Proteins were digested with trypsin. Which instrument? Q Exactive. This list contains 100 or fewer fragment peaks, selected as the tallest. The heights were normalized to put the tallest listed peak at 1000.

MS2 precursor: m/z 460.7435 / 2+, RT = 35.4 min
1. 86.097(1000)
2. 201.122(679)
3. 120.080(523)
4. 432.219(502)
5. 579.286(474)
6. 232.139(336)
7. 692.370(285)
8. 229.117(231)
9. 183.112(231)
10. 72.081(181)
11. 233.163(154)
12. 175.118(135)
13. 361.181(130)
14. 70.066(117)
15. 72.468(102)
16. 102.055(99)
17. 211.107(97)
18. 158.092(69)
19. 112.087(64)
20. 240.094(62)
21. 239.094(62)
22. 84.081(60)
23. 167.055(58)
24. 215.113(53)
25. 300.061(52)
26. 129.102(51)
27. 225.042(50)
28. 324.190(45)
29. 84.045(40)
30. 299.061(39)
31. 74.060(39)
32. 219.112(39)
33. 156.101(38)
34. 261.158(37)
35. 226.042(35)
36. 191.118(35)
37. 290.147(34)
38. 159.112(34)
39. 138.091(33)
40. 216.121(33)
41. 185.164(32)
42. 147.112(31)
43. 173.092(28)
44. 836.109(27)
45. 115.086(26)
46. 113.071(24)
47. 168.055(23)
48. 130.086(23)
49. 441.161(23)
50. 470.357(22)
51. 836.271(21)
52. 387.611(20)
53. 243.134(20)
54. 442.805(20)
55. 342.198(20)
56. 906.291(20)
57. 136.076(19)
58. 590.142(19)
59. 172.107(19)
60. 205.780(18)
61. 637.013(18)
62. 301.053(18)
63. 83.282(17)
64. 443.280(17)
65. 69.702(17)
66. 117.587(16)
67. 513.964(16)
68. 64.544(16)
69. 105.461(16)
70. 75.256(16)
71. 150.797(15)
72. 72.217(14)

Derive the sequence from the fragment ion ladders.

Converting the precursor at m/z 460.7435 (2+) to neutral mass gives 919.472 Da.

For the y series, read from the C-terminus and start from water plus a proton (19.018):
y1 175.118: +156.100 = R
y2 232.139: +57.021 = G
y3 361.181: +129.042 = E
y4 432.219: +71.038 = A
y5 579.286: +147.067 = F
y6 692.370: +113.084 = L/I
Interval from the last y ion to the full peptide (MH+): 228.11 = a gap, perhaps D + L/I, or E + V, or M + P

The b ions, taken from the N-terminus, build up from a proton (1.007):
b2 229.117: +228.110 = a gap, perhaps D + L/I, or E + V, or M + P
b3 342.198: +113.081 = L/I

Reading, N- to C-terminus: [228.110]LFAEGR (unresolved stretches are given as masses). L stands for leucine or isoleucine, which have the same mass.

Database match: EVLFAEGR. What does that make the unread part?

- EV: calculated 228.111, observed 228.110
Calculated mass 919.476 Da; observed 919.472 Da.

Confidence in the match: 99%
Explained peaks: y1 at 175.12 | y2 at 232.14 | y3 at 361.18 | y4 at 432.22 | y5 at 579.29 | y5²⁺ at 290.15 | y6 at 692.37 | b2 at 229.12 | b3 at 342.20 | y1-NH3 at 158.09 | y2-NH3 at 215.11 | b2-H2O at 211.11 | b3-H2O at 324.19 | a1 at 102.06 | a2 at 201.12 | FA-CO internal at 191.12 | FA internal at 219.11 | LF-CO internal at 233.16 | LF internal at 261.16 | imm(V) at 72.08 | imm(E-H2O) at 84.05 | imm(L/I) at 86.10 | imm(R-NH3) at 112.09 | imm(F) at 120.08